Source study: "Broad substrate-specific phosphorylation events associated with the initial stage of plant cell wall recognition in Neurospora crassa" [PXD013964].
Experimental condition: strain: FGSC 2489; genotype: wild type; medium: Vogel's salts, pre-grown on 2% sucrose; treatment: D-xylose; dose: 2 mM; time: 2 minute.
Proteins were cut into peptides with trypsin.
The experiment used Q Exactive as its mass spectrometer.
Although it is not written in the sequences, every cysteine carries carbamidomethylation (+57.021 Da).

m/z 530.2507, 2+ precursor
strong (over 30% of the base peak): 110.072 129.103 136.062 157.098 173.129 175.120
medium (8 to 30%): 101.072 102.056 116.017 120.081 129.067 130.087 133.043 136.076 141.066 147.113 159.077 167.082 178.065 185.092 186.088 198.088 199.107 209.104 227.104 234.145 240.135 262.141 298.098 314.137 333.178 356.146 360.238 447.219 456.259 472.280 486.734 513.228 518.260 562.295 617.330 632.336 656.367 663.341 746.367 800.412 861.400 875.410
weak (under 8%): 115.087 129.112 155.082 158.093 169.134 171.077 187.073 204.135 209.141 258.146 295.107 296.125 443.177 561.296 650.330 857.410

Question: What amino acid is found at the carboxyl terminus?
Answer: K (lysine).

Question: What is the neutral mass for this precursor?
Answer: With 1.00728 as the proton mass, (m/z − 1.00728) × 2 = 1058.487 Da.

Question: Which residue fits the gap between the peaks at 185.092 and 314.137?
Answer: Delta = 129.045; match: glutamate (E) (residue mass 129.043).

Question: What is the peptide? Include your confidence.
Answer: SPEEVANADK
ID confidence: high, 99%

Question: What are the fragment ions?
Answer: 147.113 -> y1; 262.141 -> y2; 333.178 -> y3; 447.219 -> y4; 518.260 -> y5; 617.330 -> y6; 746.367 -> y7; 875.410 -> y8; 486.734 -> y9 2+; 185.092 -> b2; 314.137 -> b3; 443.177 -> b4; 129.103 -> y1-H2O; 130.087 -> y1-NH3; 857.410 -> y8-H2O; 167.082 -> b2-H2O; 296.125 -> b3-H2O; 157.098 -> a2; 356.146 -> int(PEE); 102.056 -> immonium E

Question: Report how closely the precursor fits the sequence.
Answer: By calculation the m/z is 530.2513, which means an error of -1.1 ppm.